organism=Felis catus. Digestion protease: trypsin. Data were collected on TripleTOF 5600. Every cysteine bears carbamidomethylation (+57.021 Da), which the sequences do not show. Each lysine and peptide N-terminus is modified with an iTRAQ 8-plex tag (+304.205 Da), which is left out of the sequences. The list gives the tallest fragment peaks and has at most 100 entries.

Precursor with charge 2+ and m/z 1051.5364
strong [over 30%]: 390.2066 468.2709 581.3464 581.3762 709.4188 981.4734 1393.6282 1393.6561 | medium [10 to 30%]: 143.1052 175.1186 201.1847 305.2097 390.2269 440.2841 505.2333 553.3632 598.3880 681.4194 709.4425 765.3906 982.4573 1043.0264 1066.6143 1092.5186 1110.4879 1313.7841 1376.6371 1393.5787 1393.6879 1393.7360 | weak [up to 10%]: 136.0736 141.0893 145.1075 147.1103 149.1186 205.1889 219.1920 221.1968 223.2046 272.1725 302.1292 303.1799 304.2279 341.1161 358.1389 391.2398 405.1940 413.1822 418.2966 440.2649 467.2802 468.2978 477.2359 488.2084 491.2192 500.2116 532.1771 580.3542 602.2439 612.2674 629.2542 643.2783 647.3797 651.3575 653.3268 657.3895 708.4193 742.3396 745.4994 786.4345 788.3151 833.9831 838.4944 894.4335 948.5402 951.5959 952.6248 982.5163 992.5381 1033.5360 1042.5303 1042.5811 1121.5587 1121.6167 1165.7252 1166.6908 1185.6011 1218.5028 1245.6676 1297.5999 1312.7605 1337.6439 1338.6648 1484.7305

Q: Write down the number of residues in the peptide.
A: It has 14 residues.

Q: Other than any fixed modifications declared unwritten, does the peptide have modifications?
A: No, none to report.

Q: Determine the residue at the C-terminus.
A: Residue: arginine (R).

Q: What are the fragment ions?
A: y1 +R 175.1186 | y2 +Q 303.1799 | y3 +S 390.2066 | y4 +D 505.2333 | y6 +FI 765.3906 | y7 +E 894.4335 | y8 +S 981.4734 | y9 +E 1110.4879 | y11 +PW 1393.6282 | b1 +Y 468.2709 | b2 +I 581.3464 | b3 +Q 709.4188 | b5 +PW 992.5381 | b8 +ESE 1337.6439 | b9 +F 1484.7305 | y4-NH3 488.2084 | y11-NH3 1376.6371 | a1 440.2841 | a2 553.3632 | a3 681.4194 | precursor-H2O^2+ 1042.5303 | precursor-NH3^2+ 1043.0264 | int. PWE 413.1822 | int. PWES 500.2116 | int. PWESE 629.2542 | imm. Y 136.0736 | cleaved tag 305.2097

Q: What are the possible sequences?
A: {"YIQPWESEFIDSQR": "99%"}

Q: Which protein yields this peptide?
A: MPN domain-containing protein (PRPF8, A0ABI8AJX8), residues 1406 to 1419.

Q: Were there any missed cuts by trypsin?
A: None were missed.

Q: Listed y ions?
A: y1, y2, y3, y4, y6, y7, y8, y9 and y11.